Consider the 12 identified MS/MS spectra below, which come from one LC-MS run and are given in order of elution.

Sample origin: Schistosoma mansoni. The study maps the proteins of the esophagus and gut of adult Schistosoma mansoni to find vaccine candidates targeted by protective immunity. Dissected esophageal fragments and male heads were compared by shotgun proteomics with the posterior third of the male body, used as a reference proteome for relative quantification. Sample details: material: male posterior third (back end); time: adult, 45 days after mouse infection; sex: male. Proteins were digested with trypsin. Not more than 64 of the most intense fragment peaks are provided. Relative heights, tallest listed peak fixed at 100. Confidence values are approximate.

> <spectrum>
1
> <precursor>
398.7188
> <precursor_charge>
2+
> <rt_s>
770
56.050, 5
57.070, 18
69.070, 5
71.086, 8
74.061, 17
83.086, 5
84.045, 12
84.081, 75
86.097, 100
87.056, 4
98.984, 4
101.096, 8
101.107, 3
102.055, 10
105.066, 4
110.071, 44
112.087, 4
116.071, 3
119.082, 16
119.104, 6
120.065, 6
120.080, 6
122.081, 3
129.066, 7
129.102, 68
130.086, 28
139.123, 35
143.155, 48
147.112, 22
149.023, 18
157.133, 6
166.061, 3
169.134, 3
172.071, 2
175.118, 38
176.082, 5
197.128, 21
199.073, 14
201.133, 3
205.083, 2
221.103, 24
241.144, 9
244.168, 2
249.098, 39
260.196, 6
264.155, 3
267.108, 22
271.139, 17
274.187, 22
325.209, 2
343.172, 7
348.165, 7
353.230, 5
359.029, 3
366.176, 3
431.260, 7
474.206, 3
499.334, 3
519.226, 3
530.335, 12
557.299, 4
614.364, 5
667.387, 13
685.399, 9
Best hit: EHVGNLK
ID confidence: 0.99
Modifications: none; Precursor mass error: -1.1 ppm; Explained intensity: 52%; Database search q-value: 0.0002; Organism: Schistosoma mansoni
Interpreted peaks: {"84.045": "immonium E-H2O", "84.081": "immonium K-NH3", "86.097": "immonium L/I", "87.056": "immonium N", "101.107": "immonium K", "102.055": "a1", "110.071": "immonium H", "129.102": "y1-H2O", "130.086": "y1-NH3", "147.112": "y1", "249.098": "b2-H2O", "260.196": "y2", "267.108": "b2", "271.139": "internal VGN", "348.165": "b3-H2O", "366.176": "b3", "431.260": "y4", "519.226": "b5-H2O", "667.387": "y6"}

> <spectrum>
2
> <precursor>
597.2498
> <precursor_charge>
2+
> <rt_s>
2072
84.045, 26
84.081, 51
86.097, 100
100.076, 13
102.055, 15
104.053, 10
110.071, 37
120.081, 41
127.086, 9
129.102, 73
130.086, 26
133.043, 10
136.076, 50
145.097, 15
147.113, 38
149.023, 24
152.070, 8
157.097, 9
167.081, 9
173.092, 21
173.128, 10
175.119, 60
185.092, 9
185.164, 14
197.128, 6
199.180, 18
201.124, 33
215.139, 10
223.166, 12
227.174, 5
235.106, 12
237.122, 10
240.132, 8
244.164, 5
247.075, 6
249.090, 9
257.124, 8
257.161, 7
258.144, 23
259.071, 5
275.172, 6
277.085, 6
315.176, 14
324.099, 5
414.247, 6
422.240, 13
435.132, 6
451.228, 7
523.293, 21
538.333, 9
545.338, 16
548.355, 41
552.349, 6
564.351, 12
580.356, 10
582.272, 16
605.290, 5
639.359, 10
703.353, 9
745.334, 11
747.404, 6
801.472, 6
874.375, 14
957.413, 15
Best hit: ATM[Oxidation]EYC[Carbamidomethyl]FQK
ID confidence: 0.99
Modifications: oxidation on M3 and carbamidomethylation on C6; Precursor mass error: -3.5 ppm; Explained intensity: 43%; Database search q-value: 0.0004; Organism: Schistosoma mansoni
Interpreted peaks: {"84.045": "immonium E-H2O", "84.081": "immonium K-NH3", "102.055": "immonium E", "104.053": "immonium M", "120.081": "immonium F", "129.102": "y1-H2O", "130.086": "y1-NH3", "133.043": "immonium C(cam)", "136.076": "immonium Y", "145.097": "a2", "147.113": "y1", "173.092": "b2", "257.161": "y2-H2O", "258.144": "y2-NH3", "275.172": "y2", "422.240": "y3", "582.272": "y4", "745.334": "y5", "874.375": "y6", "957.413": "y7-CH4SO"}

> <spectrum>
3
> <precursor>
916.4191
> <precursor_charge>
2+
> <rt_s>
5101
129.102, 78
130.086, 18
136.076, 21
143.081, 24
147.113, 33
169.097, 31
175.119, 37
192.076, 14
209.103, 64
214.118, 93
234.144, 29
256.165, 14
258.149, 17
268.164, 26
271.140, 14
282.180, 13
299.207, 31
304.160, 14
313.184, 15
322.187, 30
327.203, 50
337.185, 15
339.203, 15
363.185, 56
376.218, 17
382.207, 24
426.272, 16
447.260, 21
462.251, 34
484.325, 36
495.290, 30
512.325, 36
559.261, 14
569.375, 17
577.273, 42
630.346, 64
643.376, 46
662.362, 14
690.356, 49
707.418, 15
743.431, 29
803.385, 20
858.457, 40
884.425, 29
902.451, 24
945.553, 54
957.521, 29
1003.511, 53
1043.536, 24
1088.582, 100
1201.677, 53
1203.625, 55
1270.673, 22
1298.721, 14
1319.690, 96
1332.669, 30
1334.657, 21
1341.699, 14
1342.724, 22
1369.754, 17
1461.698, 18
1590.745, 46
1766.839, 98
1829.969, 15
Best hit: AHLYTYHFTDSFDSK
ID confidence: 0.90
Modifications: none; Precursor mass error: +1.3 ppm; Explained intensity: 13%; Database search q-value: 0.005; Organism: Schistosoma mansoni
Interpreted peaks: {"129.102": "y1-H2O", "130.086": "y1-NH3", "136.076": "immonium Y", "147.113": "y1", "209.103": "b2", "234.144": "y2", "322.187": "b3"}
Probably co-isolated: KGVNLPGAHVDLPAVSEK [z=2] - y3 363.185, y6 630.346, y7 743.431, y8 858.457, y9 957.521, b11 1088.582, b12 1201.677, b13 1298.721, y13 1319.690, b14 1369.754

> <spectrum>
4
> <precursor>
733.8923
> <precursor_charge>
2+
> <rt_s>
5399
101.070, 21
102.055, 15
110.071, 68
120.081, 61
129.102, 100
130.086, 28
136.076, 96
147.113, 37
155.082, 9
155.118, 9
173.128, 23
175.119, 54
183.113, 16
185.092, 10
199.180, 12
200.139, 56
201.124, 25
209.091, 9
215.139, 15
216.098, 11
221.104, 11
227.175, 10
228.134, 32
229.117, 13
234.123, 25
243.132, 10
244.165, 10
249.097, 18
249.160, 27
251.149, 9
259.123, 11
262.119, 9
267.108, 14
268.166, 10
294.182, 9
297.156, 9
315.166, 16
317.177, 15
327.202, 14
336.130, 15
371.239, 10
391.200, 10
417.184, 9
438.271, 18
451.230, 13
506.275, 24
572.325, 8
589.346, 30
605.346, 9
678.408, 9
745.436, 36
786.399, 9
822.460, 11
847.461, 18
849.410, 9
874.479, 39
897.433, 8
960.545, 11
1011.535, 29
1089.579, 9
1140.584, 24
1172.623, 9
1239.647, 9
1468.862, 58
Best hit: NIVEHEGVPGLFR
ID confidence: 0.99
Modifications: none; Precursor mass error: +1.6 ppm; Explained intensity: 37%; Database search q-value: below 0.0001; Organism: Schistosoma mansoni
Interpreted peaks: {"102.055": "immonium E", "110.071": "immonium H", "120.081": "immonium F", "175.119": "y1", "200.139": "a2", "228.134": "b2", "268.166": "internal PGL", "327.202": "b3", "506.275": "y9^2+", "572.325": "y5-NH3", "589.346": "y5", "745.436": "y7", "874.479": "y8", "1011.535": "y9", "1140.584": "y10", "1239.647": "y11"}

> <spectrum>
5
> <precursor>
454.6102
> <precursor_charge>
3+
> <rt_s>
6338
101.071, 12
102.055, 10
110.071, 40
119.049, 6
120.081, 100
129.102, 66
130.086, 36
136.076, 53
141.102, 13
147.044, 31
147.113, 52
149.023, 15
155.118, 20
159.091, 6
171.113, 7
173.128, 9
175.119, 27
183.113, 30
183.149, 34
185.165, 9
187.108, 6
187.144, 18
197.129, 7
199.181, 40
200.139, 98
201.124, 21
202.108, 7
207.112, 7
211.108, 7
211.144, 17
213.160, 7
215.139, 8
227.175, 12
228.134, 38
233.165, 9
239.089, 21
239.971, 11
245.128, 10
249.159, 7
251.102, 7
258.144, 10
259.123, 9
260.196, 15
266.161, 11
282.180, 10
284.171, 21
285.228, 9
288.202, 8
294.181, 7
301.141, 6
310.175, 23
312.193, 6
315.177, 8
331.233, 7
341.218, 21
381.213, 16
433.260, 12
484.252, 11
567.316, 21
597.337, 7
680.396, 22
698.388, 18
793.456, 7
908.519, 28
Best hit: IINIPLTLAEHK
ID confidence: 0.99
Modifications: none; Precursor mass error: +0.7 ppm; Explained intensity: 32%; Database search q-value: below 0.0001; Organism: Schistosoma mansoni
Interpreted peaks: {"102.055": "immonium E", "110.071": "immonium H", "129.102": "y1-H2O", "130.086": "y1-NH3", "147.113": "y1", "199.181": "a2", "207.112": "y3^2+", "227.175": "b2", "266.161": "y2-H2O", "284.171": "y2", "294.181": "internal PLT-H2O", "312.193": "internal PLT", "341.218": "b3", "484.252": "y4", "597.337": "y5", "698.388": "y6", "793.456": "y7-H2O", "908.519": "y8"}

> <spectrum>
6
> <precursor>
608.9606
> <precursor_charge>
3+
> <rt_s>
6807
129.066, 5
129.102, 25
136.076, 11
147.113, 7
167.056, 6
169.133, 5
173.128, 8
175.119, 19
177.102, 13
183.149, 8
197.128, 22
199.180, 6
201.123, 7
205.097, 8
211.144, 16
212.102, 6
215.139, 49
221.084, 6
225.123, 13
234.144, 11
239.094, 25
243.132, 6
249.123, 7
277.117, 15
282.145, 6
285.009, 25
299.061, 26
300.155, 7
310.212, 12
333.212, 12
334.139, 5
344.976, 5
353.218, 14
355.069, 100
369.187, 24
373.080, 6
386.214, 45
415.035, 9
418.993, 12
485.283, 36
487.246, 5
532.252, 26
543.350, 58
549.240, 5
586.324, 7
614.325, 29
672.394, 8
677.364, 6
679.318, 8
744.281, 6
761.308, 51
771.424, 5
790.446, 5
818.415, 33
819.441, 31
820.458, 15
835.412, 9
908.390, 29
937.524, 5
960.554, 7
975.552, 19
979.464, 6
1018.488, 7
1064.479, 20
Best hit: NDYRPDFVGFEVPNR
ID confidence: 0.99
Modifications: none; Precursor mass error: +0.5 ppm; Explained intensity: 27%; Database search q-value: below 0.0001; Organism: Schistosoma mansoni
Interpreted peaks: {"136.076": "immonium Y", "175.119": "y1", "334.139": "internal GFE", "369.187": "y3-NH3", "386.214": "y3", "485.283": "y4", "532.252": "internal DYRP", "549.240": "b4", "614.325": "y5", "818.415": "y7", "908.390": "b7", "1064.479": "b9"}

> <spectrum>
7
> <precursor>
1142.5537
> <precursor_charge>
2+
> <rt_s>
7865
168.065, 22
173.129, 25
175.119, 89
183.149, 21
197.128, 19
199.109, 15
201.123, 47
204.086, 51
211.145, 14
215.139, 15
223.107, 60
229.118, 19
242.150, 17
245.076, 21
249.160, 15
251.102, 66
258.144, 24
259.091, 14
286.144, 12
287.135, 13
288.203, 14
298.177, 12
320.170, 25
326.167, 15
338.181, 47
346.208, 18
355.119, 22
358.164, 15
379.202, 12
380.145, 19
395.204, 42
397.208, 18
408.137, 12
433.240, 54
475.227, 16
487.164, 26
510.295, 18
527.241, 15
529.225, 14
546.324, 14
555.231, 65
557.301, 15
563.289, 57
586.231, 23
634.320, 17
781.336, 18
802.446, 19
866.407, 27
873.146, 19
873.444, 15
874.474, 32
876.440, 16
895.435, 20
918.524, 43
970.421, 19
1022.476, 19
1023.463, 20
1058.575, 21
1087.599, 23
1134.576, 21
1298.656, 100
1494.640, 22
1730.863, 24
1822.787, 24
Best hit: SLHGC[Carbamidomethyl]PELQLDEDLMISAQK
ID confidence: 0.99
Modifications: carbamidomethylation on C5; Precursor mass error: +2.3 ppm; Explained intensity: 28%; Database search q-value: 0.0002
Interpreted peaks: {"173.129": "a2", "201.123": "b2", "258.144": "y2-NH3", "287.135": "internal SAQ", "320.170": "b3-H2O", "338.181": "b3", "346.208": "y3", "355.119": "internal HGC[Carbamidomethyl]", "395.204": "b4", "433.240": "y4", "527.241": "a5", "546.324": "y5", "555.231": "b5", "781.336": "b7", "1022.476": "b9", "1494.640": "b13"}

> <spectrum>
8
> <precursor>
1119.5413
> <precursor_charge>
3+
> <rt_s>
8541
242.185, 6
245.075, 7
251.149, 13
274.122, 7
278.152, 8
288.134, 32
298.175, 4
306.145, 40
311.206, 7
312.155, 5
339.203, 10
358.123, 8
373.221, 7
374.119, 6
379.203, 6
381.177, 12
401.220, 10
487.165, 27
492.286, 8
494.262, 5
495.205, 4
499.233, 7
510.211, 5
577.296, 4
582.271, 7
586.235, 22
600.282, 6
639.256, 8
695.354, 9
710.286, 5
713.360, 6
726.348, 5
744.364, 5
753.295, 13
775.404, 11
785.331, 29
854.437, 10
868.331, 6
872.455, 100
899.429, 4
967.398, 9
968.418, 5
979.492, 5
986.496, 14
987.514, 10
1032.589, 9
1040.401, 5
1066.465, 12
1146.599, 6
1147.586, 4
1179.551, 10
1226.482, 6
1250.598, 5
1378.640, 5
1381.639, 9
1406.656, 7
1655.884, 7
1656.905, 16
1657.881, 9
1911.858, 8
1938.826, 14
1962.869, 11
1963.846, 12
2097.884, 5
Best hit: AFSLKPGAIC[Carbamidomethyl]TIWSQDAEGNSHNPPADLTMK
ID confidence: 0.90
Modifications: carbamidomethylation on C10; Precursor mass error: +1.6 ppm; Explained intensity: 44%; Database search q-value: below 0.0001; Organism: Schistosoma mansoni
Interpreted peaks: {"278.152": "y2", "288.134": "b3-H2O", "306.145": "b3", "339.203": "internal PGAI", "379.203": "y3", "381.177": "internal PPAD", "401.220": "b4-H2O", "492.286": "y4", "494.262": "internal PPADL", "499.233": "internal PGAIC[Carbamidomethyl]", "600.282": "internal PGAIC[Carbamidomethyl]T", "775.404": "y7", "854.437": "y8-H2O", "872.455": "y8", "979.492": "b18-H2O^2+", "986.496": "y9", "1146.599": "b11", "1381.639": "y13", "1911.858": "y18"}

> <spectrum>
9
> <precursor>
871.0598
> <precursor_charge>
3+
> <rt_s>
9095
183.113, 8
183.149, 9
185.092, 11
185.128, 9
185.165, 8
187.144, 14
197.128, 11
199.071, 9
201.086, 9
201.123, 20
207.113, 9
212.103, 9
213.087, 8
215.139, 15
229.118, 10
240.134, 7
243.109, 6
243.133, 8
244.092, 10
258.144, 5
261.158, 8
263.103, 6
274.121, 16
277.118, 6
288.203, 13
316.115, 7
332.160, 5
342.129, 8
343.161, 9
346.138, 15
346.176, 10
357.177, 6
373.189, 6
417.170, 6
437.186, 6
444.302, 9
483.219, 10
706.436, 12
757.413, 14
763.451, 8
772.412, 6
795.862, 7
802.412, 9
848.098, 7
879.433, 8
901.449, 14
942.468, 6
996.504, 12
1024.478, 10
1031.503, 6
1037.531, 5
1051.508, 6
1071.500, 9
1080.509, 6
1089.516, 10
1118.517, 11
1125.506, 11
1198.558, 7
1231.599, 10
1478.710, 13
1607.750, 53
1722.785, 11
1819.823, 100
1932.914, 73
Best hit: ESFAEDLPDEFFEHTEEDIRR
ID confidence: 0.90
Modifications: none; Precursor mass error: +2.5 ppm; Explained intensity: 51%; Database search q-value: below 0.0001; Organism: Schistosoma mansoni
Interpreted peaks: {"185.092": "internal PD-CO", "199.071": "b2-H2O", "201.086": "internal AE", "201.123": "internal DL-CO", "213.087": "internal PD", "229.118": "internal DL", "277.118": "internal EF", "316.115": "internal AED", "342.129": "internal PDE", "346.138": "b3-H2O", "444.302": "y3", "795.862": "y12-NH3^2+", "901.449": "y7-NH3", "1024.478": "y16^2+", "1037.531": "y8-H2O", "1478.710": "y11", "1607.750": "y12", "1722.785": "y13", "1819.823": "y14", "1932.914": "y15"}

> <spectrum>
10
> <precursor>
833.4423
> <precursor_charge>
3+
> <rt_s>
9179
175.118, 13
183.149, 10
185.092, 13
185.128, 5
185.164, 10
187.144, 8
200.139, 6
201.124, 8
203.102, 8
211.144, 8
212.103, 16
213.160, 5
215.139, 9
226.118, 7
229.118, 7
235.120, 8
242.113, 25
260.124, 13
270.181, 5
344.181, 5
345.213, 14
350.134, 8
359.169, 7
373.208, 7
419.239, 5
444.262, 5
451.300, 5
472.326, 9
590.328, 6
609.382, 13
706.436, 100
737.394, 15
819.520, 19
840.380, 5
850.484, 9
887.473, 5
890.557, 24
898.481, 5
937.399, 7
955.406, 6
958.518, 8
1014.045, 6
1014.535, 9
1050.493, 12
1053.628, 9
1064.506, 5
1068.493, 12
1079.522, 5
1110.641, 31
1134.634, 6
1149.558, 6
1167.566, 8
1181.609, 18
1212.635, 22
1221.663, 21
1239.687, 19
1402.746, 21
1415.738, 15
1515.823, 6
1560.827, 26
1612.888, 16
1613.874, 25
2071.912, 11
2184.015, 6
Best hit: IPNFPQTSVVGHSGNLIFGTLSGR
ID confidence: 0.90
Modifications: none; Precursor mass error: -1.1 ppm; Explained intensity: 17%; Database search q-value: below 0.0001
Interpreted peaks: {"175.118": "y1", "183.149": "a2", "211.144": "b2", "590.328": "y6", "737.394": "y7", "850.484": "y8", "1014.045": "y20^2+", "1134.634": "y11", "1221.663": "y12", "1415.738": "y14", "1613.874": "y16"}

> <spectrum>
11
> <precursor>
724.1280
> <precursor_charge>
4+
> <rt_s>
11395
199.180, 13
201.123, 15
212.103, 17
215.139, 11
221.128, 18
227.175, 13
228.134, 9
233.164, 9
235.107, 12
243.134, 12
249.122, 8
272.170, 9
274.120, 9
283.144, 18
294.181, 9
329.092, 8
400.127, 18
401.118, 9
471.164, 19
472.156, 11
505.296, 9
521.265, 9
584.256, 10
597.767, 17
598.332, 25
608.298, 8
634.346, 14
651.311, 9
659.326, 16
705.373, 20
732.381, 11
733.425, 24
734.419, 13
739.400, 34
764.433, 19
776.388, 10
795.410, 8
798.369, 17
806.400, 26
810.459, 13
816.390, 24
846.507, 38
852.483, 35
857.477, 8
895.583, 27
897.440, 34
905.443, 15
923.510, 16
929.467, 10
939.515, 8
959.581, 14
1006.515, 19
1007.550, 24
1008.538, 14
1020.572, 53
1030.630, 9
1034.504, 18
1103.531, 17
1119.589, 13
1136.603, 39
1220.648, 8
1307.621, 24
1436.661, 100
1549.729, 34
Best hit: HGDEVLFVHC[Carbamidomethyl]IELPNLPAISFTSGLK
ID confidence: 0.99
Modifications: carbamidomethylation on C10; Precursor mass error: -0.5 ppm; Explained intensity: 37%; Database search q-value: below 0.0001; Organism: Schistosoma mansoni
Interpreted peaks: {"505.296": "y5", "597.767": "b10^2+", "634.346": "y6-H2O", "651.311": "b6", "739.400": "y7", "798.369": "b7", "852.483": "y8", "897.440": "b8", "923.510": "y9", "1006.515": "a9", "1020.572": "y10", "1034.504": "b9", "1307.621": "b11", "1436.661": "b12", "1549.729": "b13"}

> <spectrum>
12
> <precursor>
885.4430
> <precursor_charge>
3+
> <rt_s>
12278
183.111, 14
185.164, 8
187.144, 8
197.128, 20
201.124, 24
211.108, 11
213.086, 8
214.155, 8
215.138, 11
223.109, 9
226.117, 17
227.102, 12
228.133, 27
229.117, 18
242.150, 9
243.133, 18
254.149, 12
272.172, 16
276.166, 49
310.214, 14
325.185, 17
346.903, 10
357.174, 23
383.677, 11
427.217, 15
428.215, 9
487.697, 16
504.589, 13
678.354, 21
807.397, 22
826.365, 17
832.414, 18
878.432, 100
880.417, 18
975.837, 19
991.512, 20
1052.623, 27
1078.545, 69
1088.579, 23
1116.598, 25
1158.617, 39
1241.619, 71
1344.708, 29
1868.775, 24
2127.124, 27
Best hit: ELQNLDSNAFPALYSLAENELFR
ID confidence: 0.90
Modifications: none; Precursor mass error: +1.8 ppm; Explained intensity: 37%; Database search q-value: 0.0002
Interpreted peaks: {"215.138": "a2", "243.133": "b2", "357.174": "internal NEL", "428.215": "internal LAEN", "678.354": "y5", "807.397": "y6", "878.432": "y7", "991.512": "y8", "1078.545": "y9", "1241.619": "y10"}